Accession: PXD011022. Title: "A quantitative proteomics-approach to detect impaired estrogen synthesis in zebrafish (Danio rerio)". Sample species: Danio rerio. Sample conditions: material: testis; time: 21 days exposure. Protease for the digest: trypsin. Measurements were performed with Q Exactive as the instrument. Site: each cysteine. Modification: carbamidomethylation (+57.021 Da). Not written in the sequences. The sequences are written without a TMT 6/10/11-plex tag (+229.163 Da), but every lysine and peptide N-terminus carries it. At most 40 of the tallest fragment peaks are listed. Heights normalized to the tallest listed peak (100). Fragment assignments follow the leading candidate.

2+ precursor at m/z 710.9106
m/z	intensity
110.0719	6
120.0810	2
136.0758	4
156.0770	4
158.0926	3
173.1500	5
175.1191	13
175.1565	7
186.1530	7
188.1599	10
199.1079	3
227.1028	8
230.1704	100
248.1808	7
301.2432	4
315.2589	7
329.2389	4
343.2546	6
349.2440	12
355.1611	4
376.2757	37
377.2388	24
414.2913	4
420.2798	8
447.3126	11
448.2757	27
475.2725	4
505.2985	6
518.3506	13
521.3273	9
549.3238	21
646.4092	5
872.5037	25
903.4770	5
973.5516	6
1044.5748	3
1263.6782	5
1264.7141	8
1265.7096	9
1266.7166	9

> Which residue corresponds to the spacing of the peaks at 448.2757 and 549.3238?
That is a gap of 101.0481, so it matches threonine (T) (residue mass 101.0477).

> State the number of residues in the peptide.
Length: 9 residues.

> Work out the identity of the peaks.
y1+ +K = 376.2757, y2+ +A = 447.3126, y3+ +A = 518.3506, y4+ +Q = 646.4092, y6+ +PE = 872.5037, y7+ +T = 973.5516, b1+ +F = 377.2388, b2+ +A = 448.2757, b3+ +T = 549.3238, b6+ +PEQ = 903.4770, a1+ = 349.2440, a2+ = 420.2798, a3+ = 521.3273, int. TP = 199.1079, int. PE = 227.1028, int. PEQ = 355.1611, immonium F = 120.0810, whole tag = 230.1704

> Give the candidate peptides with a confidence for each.
* FATPEQAAK - firm, 99%